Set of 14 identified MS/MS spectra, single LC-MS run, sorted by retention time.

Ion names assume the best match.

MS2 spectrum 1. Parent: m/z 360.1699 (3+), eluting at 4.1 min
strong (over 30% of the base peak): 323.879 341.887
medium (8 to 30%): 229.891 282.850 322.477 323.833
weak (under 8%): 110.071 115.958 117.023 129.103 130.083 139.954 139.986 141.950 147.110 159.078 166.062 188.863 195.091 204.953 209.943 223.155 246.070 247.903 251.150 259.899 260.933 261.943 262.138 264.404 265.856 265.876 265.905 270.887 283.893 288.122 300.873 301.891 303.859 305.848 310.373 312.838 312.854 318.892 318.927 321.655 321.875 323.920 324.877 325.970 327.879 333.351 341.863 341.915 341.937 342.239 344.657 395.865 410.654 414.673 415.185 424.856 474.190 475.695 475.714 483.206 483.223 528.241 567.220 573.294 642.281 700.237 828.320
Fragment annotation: 414.673 -> y8++ | 642.281 -> y6 | 483.206 -> y9++ | 110.071 -> imm H | 251.150 -> b2 | 262.138 -> y2 | 344.657 -> b7++ | 528.241 -> y4 | 129.103 -> y1-H2O | 147.110 -> y1 | 223.155 -> a2
Best candidate: IHGEGGHEDK (fairly confident, 90%)

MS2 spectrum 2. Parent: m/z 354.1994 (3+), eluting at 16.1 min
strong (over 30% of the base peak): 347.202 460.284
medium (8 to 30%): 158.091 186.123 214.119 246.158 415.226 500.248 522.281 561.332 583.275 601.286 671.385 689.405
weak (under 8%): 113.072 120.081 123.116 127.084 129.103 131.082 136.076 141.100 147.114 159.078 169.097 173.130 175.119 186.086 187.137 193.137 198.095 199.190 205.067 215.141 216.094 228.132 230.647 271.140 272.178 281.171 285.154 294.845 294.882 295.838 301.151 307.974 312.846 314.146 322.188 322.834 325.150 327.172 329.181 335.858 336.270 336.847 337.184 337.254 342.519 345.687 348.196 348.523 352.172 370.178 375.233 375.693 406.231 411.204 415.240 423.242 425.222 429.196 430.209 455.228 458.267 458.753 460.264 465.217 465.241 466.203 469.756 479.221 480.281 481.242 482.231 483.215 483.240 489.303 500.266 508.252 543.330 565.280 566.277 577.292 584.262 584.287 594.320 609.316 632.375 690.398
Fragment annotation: 347.202 -> y3 | 460.284 -> y4 | 186.123 -> a2 | 561.332 -> y5 | 214.119 -> b2 | 583.275 -> b7-H2O | 500.248 -> b6 | 671.385 -> y7-H2O | 415.226 -> y9-H2O++ | 601.286 -> b7 | 246.158 -> y2 | 689.405 -> y7 | 158.091 -> y1-NH3 | 348.196 -> parent-H2O+++ | 175.119 -> y1 | 483.215 -> b6-NH3 | 584.262 -> b7-NH3 | 411.204 -> b5-H2O | 632.375 -> y6 | 281.171 -> y5++ | 230.647 -> y4++ | 271.140 -> b3 | 482.231 -> b6-H2O | 543.330 -> y5-H2O | 348.523 -> parent-NH3+++
Best candidate: NVGTGATITAR (confident, 99%)

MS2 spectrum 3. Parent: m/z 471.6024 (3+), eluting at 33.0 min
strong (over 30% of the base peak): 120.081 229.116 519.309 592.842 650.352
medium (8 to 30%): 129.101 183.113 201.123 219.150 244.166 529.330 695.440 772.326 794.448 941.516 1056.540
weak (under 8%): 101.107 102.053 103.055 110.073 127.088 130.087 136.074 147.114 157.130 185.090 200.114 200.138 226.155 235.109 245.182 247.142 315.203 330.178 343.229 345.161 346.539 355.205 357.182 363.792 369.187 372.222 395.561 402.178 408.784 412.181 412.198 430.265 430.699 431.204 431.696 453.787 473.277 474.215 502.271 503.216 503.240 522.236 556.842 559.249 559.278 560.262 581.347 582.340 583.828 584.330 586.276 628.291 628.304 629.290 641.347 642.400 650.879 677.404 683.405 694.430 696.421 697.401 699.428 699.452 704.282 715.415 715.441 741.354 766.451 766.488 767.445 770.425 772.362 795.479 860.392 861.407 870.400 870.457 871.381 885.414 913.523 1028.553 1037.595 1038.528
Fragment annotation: 519.309 -> y10++ | 592.842 -> y11++ | 650.352 -> y12++ | 120.081 -> imm F | 229.116 -> b2 | 244.166 -> y2 | 201.123 -> a2 | 129.101 -> y1-H2O | 147.114 -> y1 | 226.155 -> y2-H2O | 395.561 -> y11+++ | 641.347 -> y12-H2O++ | 346.539 -> y10+++ | 683.405 -> y7 | 355.205 -> internal PTR | 372.222 -> y4 | 473.277 -> y5 | 1037.595 -> y10 | 130.087 -> y1-NH3 | 315.203 -> y3 | 357.182 -> b6-NH3++ | 583.828 -> y11-H2O++ | 584.330 -> y11-NH3++ | 101.107 -> imm K
Best candidate: LDFPTRPLTGAPK (confident, 99%)

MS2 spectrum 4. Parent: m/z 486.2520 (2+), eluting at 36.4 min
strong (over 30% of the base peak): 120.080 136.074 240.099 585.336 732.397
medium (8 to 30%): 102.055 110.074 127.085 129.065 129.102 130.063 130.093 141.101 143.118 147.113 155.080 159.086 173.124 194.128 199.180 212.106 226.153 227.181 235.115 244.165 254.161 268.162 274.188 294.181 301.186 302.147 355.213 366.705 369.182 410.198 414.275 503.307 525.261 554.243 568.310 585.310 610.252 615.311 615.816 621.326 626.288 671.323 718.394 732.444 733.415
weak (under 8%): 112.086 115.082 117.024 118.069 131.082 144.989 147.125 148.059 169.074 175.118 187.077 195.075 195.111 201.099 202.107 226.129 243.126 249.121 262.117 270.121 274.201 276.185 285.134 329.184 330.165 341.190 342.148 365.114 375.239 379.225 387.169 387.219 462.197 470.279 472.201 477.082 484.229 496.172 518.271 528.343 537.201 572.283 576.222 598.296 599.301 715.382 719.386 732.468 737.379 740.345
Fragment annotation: 120.080 -> imm F | 732.397 -> y7 | 585.336 -> y6 | 240.099 -> b2 | 301.186 -> y3 | 244.165 -> y2 | 212.106 -> a2 | 366.705 -> y7++ | 129.102 -> y1-H2O | 147.113 -> y1 | 671.323 -> b6 | 414.275 -> y4 | 568.310 -> y6-NH3 | 387.169 -> b3 | 715.382 -> y7-NH3
Best candidate: [Gln->pyro-Glu]-QQFGNLGPK (fairly confident, 95%)

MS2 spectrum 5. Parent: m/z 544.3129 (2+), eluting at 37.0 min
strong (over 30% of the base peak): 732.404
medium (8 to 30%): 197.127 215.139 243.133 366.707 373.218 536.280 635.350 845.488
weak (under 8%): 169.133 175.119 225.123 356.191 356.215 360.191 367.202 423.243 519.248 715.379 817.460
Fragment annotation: 732.404 -> y6 | 243.133 -> b2 | 215.139 -> a2 | 366.707 -> y6++ | 536.280 -> y4 | 197.127 -> internal PV | 373.218 -> y3 | 635.350 -> y5 | 845.488 -> y7 | 169.133 -> internal PV-CO | 225.123 -> b2-H2O | 356.191 -> y3-NH3 | 356.215 -> b3 | 423.243 -> y7++ | 715.379 -> y6-NH3 | 175.119 -> y1 | 360.191 -> internal PVY | 519.248 -> y4-NH3
Best candidate: ELLPVYPTR (confident, 99%)

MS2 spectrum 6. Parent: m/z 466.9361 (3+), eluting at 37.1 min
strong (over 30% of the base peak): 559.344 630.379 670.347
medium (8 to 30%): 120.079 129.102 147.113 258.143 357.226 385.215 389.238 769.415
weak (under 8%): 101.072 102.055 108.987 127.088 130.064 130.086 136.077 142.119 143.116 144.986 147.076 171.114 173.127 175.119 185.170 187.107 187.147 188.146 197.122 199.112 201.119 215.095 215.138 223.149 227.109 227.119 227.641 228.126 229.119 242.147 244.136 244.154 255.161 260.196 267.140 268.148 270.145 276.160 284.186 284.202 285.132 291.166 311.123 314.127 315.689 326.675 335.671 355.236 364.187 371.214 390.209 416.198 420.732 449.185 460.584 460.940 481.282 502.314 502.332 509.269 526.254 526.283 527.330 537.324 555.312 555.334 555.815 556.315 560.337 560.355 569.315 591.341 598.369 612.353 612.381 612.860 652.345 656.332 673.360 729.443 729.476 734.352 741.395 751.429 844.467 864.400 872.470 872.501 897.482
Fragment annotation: 670.347 -> b6 | 630.379 -> y6 | 559.344 -> y5 | 769.415 -> b7 | 357.226 -> b3 | 385.215 -> b7++ | 389.238 -> y3 | 147.113 -> y1 | 129.102 -> y1-H2O | 258.143 -> y2-H2O | 844.467 -> y8 | 652.345 -> b6-H2O | 276.160 -> y2 | 729.443 -> y7 | 130.086 -> y1-NH3 | 244.136 -> b2 | 171.114 -> internal VA | 315.689 -> y6++ | 555.334 -> b5 | 326.675 -> b6-H2O++ | 143.116 -> internal VA-CO | 102.055 -> imm E | 612.381 -> y6-H2O | 897.482 -> b9 | 502.332 -> y4 | 242.147 -> internal AGI | 420.732 -> b8++ | 460.940 -> parent-H2O+++ | 355.236 -> internal AGIL | 527.330 -> a5 | 537.324 -> b5-H2O | 227.641 -> b4++
Best candidate: SRIPTDVAGILEK (confident, 99%)

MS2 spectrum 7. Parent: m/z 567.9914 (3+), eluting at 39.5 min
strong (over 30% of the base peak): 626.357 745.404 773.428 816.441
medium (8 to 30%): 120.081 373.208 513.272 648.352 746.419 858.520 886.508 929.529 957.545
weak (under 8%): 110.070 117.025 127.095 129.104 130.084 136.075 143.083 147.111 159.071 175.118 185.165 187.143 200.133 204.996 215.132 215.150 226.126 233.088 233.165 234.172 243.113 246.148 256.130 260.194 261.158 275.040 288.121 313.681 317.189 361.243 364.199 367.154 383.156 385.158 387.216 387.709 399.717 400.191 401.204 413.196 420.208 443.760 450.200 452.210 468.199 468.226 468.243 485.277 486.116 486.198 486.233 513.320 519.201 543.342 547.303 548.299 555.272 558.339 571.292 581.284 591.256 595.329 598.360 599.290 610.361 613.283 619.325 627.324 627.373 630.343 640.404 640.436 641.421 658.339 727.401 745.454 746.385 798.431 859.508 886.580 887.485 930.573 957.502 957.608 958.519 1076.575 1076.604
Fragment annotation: 745.404 -> y7 | 773.428 -> b6 | 626.357 -> b5 | 816.441 -> y8 | 120.081 -> imm F | 886.508 -> b7 | 513.272 -> b4 | 373.208 -> y7++ | 929.529 -> y9 | 648.352 -> y6 | 957.545 -> b8 | 547.303 -> y5 | 598.360 -> a5 | 400.191 -> b3 | 727.401 -> y7-H2O | 387.216 -> b6++ | 147.111 -> y1 | 233.165 -> internal IF-CO | 1076.604 -> y10 | 261.158 -> internal IF | 485.277 -> a4 | 798.431 -> y8-H2O | 443.760 -> b7++ | 130.084 -> y1-NH3 | 260.194 -> y2 | 313.681 -> b5++ | 399.717 -> y8-H2O++ | 361.243 -> y3 | 364.199 -> y7-H2O++ | 401.204 -> internal GETI | 630.343 -> y6-H2O
Best candidate: RNEIIFIAPTGETIK (confident, 99%)

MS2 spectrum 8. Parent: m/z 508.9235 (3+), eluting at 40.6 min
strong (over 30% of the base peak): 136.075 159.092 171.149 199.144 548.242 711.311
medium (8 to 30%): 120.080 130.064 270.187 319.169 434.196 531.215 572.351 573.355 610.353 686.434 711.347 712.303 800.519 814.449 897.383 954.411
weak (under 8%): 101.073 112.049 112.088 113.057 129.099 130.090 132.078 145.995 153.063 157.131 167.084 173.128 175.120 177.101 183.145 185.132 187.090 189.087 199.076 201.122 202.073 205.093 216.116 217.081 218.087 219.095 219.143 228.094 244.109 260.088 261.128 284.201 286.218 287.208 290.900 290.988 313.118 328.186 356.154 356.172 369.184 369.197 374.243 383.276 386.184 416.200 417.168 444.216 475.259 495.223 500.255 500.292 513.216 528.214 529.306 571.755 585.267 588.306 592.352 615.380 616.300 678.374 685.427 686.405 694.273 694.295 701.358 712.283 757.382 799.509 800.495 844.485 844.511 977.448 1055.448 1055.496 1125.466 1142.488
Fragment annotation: 711.311 -> y6 | 548.242 -> y5 | 171.149 -> a2 | 136.075 -> imm Y | 159.092 -> imm W | 199.144 -> b2 | 319.169 -> y3 | 954.411 -> y8 | 434.196 -> y4 | 270.187 -> b3 | 531.215 -> y5-NH3 | 814.449 -> b8 | 610.353 -> b7-H2O | 897.383 -> y7 | 175.120 -> y1 | 1055.448 -> y9 | 1142.488 -> y10 | 244.109 -> internal GW | 189.087 -> internal ST | 201.122 -> internal LS | 260.088 -> internal DGS | 112.088 -> imm R-NH3 | 356.154 -> y6++ | 417.168 -> y4-NH3 | 571.755 -> y10++ | 694.273 -> y6-NH3 | 1125.466 -> y10-NH3 | 173.128 -> internal LS-CO
Best candidate: VVALSTGWYNDGSR (confident, 99%)

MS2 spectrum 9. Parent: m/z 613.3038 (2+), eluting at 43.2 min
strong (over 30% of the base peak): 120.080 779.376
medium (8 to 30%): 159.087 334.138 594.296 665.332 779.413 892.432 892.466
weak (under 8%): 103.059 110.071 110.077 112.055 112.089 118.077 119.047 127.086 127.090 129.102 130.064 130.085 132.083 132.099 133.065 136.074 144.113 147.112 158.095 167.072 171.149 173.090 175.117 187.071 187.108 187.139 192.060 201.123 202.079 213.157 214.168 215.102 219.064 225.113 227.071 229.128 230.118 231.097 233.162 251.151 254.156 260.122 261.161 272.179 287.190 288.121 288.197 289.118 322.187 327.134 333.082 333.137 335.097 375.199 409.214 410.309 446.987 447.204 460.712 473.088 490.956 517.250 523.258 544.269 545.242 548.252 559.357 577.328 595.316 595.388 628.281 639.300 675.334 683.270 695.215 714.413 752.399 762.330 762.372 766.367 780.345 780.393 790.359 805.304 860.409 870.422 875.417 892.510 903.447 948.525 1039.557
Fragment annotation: 779.376 -> y7 | 120.080 -> imm F | 665.332 -> y6 | 334.138 -> b3 | 892.466 -> y8 | 594.296 -> y5 | 187.071 -> b2 | 175.117 -> y1 | 523.258 -> y4 | 158.095 -> y1-NH3 | 322.187 -> y2 | 375.199 -> internal FIN | 409.214 -> y3
Best candidate: DAFINAANSFR (confident, 99%)

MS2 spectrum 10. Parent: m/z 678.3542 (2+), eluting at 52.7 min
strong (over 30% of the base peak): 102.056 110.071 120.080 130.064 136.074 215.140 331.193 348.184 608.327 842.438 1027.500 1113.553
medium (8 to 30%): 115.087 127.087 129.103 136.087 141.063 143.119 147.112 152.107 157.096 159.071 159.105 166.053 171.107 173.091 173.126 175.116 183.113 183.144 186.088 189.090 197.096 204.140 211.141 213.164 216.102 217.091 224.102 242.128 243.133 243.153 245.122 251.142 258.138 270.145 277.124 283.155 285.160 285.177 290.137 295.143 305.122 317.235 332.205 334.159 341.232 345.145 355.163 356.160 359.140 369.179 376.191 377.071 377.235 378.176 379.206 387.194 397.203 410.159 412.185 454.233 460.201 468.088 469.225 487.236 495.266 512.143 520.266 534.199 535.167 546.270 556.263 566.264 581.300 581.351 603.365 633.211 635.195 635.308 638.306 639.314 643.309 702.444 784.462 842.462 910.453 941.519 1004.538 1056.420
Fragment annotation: 215.140 -> a2 | 1113.553 -> y11 | 120.080 -> imm F | 348.184 -> y4 | 102.056 -> imm E | 842.438 -> y8 | 243.133 -> b2 | 129.103 -> y1-H2O | 147.112 -> y1
Best candidate: LEGDVSFLFGSGK (fairly confident, 90%)

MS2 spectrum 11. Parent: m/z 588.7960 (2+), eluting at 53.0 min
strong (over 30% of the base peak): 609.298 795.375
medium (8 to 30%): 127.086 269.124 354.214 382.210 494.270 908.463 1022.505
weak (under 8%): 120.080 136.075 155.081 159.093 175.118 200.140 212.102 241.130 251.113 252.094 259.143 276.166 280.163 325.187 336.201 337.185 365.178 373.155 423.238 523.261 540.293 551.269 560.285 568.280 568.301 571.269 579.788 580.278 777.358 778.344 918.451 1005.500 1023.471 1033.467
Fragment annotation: 795.375 -> y6 | 609.298 -> y5 | 494.270 -> y4 | 908.463 -> y7 | 1022.505 -> y8 | 354.214 -> a4 | 269.124 -> b3 | 127.086 -> a2 | 382.210 -> b4 | 580.278 -> parent-NH3++ | 155.081 -> b2 | 175.118 -> y1 | 423.238 -> y3 | 212.102 -> internal PN | 241.130 -> a3 | 778.344 -> y6-NH3 | 259.143 -> y2-NH3 | 579.788 -> parent-H2O++ | 540.293 -> a5 | 252.094 -> b3-NH3 | 276.166 -> y2 | 551.269 -> b5-NH3 | 568.280 -> b5 | 365.178 -> b4-NH3 | 120.080 -> imm F | 560.285 -> y9++ | 325.187 -> internal PNI | 159.093 -> imm W | 251.113 -> b3-H2O | 777.358 -> y6-H2O
Best candidate: GPNIWDAFTR (confident, 99%)

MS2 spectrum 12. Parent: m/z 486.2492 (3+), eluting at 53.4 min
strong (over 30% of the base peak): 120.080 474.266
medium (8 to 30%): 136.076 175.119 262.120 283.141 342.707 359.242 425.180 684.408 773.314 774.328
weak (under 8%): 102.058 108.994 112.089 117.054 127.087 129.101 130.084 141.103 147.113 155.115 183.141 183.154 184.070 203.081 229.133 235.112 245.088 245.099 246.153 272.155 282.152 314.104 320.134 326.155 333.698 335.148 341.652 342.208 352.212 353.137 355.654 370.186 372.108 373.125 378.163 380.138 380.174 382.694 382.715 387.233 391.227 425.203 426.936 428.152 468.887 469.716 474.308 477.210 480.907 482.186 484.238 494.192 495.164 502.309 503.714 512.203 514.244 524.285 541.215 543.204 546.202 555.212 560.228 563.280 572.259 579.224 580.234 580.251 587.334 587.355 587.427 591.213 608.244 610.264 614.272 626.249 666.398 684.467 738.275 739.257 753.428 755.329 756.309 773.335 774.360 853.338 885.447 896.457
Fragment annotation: 474.266 -> y4 | 120.080 -> imm F | 684.408 -> y6 | 262.120 -> b2 | 359.242 -> y3 | 136.076 -> imm Y | 425.180 -> b3 | 342.707 -> y6++ | 175.119 -> y1 | 229.133 -> y2-NH3 | 756.309 -> b6-NH3 | 587.355 -> y5 | 773.335 -> b6 | 755.329 -> b6-H2O | 246.153 -> y2 | 853.338 -> b7-NH3 | 342.208 -> y3-NH3 | 666.398 -> y6-H2O | 112.089 -> imm R-NH3 | 245.088 -> b2-NH3 | 333.698 -> y6-H2O++ | 572.259 -> b4
Best candidate: FNYFSNPIDLAR (confident, 99%)

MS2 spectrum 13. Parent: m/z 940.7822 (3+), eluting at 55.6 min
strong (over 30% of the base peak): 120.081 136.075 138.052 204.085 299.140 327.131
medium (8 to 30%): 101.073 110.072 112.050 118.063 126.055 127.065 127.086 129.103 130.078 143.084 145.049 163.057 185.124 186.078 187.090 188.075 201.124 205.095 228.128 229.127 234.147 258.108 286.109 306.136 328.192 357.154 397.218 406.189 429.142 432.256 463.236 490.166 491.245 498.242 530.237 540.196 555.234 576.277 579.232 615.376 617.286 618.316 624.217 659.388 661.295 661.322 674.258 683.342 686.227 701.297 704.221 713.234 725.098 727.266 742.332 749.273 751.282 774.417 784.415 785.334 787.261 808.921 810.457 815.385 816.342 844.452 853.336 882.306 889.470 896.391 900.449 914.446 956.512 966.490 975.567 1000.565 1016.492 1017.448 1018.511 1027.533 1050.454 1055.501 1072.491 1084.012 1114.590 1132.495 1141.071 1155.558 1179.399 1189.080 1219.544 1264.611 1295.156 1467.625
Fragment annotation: 136.075 -> imm Y | 299.140 -> a2 | 327.131 -> b2 | 120.081 -> imm F | 101.073 -> imm Q | 129.103 -> y1-H2O | 1084.012 -> y18++ | 774.417 -> y6 | 1055.501 -> b8 | 1189.080 -> y20-H2O++ | 234.147 -> y2 | 661.322 -> y5 | 1132.495 -> y9 | 1219.544 -> y10
Best candidate: YYVDLMNRQGLFTSDQDLYTYSK (fairly confident, 90%)

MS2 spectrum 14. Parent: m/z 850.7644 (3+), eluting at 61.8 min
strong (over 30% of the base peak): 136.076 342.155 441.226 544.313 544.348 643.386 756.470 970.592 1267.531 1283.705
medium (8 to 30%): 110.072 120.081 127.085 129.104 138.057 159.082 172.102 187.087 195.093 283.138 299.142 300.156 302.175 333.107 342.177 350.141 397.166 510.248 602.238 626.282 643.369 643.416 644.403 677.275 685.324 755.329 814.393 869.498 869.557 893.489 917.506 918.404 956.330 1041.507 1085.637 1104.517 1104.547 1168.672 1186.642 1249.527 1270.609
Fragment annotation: 544.313 -> y5 | 756.470 -> y7 | 136.076 -> imm Y | 342.155 -> b3 | 970.592 -> y9 | 441.226 -> b4 | 643.386 -> y6 | 1267.531 -> b10 | 110.072 -> imm H | 869.557 -> y8 | 120.081 -> imm F | 1085.637 -> y10 | 1168.672 -> y11-H2O | 1249.527 -> b10-H2O
Best candidate: GHFVWQSFDYPTDTILVGQALR (fairly confident, 90%)

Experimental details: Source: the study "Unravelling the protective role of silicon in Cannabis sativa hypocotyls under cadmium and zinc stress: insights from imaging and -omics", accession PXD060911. Species: Cannabis sativa. Recorded for this sample: material: hypocotyl; treatment: cadmium + silicon. Proteins were digested with trypsin. Measured on TripleTOF 6600 (CID).